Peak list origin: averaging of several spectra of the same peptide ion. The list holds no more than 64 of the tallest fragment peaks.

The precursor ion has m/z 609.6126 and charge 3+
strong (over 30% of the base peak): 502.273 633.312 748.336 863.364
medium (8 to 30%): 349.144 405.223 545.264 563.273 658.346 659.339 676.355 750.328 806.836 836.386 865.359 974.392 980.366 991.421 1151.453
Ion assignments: 349.144 [int(YGQ)], 405.223 [y3], 502.273 [y4], 545.264 [b5-H2O], 563.273 [b5], 633.312 [y5], 658.346 [b6-H2O], 676.355 [b6], 748.336 [y6], 806.836 [y13 2+], 836.386 [b7], 863.364 [y7], 974.392 [y8-NH3], 991.421 [y8], 1151.453 [y9]
Candidate peptides:
1. TIYGQLC[Carbamidomethyl]QDDMPMVR (99%)
Modifications: carbamidomethylation on C7
Monoisotopic mass: 1825.8161 Da
Intensity explained: 89%
Backbone bonds with an ion: 9 of 14
Residues the ladder does not order: T1-I2, Y3-Q5, M13-R15

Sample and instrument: This one is from Zea mays. MS/MS fragmentation: CID.